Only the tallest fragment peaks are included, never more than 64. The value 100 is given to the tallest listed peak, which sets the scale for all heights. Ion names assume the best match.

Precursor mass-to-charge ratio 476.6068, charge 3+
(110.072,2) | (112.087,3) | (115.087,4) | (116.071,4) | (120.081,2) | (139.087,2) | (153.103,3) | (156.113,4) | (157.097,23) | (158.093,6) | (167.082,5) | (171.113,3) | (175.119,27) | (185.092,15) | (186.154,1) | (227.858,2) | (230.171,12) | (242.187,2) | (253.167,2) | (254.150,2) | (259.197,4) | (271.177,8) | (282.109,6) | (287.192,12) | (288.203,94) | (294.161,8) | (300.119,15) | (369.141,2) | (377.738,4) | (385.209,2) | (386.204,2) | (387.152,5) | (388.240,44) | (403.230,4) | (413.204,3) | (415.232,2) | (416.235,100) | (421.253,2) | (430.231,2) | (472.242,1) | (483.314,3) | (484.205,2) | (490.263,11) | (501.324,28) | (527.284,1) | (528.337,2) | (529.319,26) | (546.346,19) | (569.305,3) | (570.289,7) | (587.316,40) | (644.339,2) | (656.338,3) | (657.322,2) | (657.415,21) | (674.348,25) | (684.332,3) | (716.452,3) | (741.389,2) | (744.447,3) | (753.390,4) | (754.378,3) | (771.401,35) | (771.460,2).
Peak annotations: 288.203 -> y2, 587.316 -> y5, 771.401 -> y7, 175.119 -> y1, 674.348 -> y6, 157.097 -> internal PS-CO, 657.415 -> b4, 185.092 -> internal PS, 300.119 -> internal PSD, 230.171 -> whole tag, 490.263 -> y4, 294.161 -> y5++, 271.177 -> y2-NH3, 570.289 -> y5-NH3, 158.093 -> y1-NH3, 282.109 -> internal PSD-H2O, 167.082 -> internal PS-H2O, 387.152 -> internal SPSD, 753.390 -> y7-H2O, 377.738 -> b5++, 403.230 -> y3, 656.338 -> y6-H2O, 413.204 -> internal PSDL, 569.305 -> y5-H2O, 112.087 -> R-NH3 immonium, 754.378 -> y7-NH3, 657.322 -> y6-NH3, 484.205 -> internal PSPSD, 421.253 -> b6++, 386.204 -> y7++
Proposed sequence: GELK[+229.1629]PSPSDLR
Assignment confidence: 99%
Share of listed intensity explained: 58% | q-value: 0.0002 | Protein match: procollagen-proline 4-dioxygenase (PH4alphaEFB, Q9VA69) | Taxon: Drosophila melanogaster | Precursor neutral mass: 1426.799 Da | Residues the ladder does not order: G1-K4

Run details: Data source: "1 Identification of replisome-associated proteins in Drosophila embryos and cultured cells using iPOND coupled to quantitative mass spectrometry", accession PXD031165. The material is from Drosophila melanogaster. Experimental condition: extract: iPOND streptavidin pull-down of EdU-labelled nascent chromatin; multiplexed conditions: EdU pulse and thymidine chase replicates. Proteolytic enzyme: trypsin. Fragmentation method: HCD.